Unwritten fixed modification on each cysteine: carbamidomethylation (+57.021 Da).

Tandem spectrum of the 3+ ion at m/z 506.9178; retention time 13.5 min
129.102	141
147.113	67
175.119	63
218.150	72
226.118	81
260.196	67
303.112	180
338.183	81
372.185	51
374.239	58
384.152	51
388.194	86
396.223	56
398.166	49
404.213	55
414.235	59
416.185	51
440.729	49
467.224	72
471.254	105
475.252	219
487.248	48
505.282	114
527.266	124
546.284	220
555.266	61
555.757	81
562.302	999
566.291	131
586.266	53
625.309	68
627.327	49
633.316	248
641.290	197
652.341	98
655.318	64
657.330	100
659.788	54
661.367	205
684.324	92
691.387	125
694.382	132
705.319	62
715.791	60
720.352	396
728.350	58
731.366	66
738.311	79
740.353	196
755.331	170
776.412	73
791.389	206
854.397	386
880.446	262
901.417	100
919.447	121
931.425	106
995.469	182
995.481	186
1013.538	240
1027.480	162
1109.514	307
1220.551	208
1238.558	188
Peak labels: 129.102: y1-18 | 147.113: y1 | 218.150: y2 | 404.213: y4 | 475.252: y5 | 546.284: y6 | 633.316: y7 | 720.352: y8 | 728.350: b9 | 791.389: y9 | 919.447: y11
Best candidate: AAVADATGAASSAAADAK (99%)
Molecular formula: C61H103N19O26
Share of listed intensity explained: 21%
Backbone bonds with an ion: 9 of 17
From protein: Uncharacterized protein (CHLRE_06g263250v5, A0A2K3DMT2)
Taxon: Chlamydomonas reinhardtii
Observed mass: 1517.732 Da
Residues the ladder does not order: A1-T7, G8-A9, A15-D16
Apparently also in the isolation window: VDKAGPGDNVGMNIK, 3+, precursor 505.59. Ions: 260.196: y2 | 374.239: y3 | 414.235: b4 | 471.254: b5 | 505.282: y4 | 562.302: y5 | 661.367: y6 | 740.353: b8 | 854.397: b9

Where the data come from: Sample species: Chlamydomonas reinhardtii. Recorded for this sample: material: cells, membrane-enriched pellet; treatment: UV-B; time: 16 h; medium: High Salt Medium. The digestion used trypsin. Data acquired on Q Exactive HF.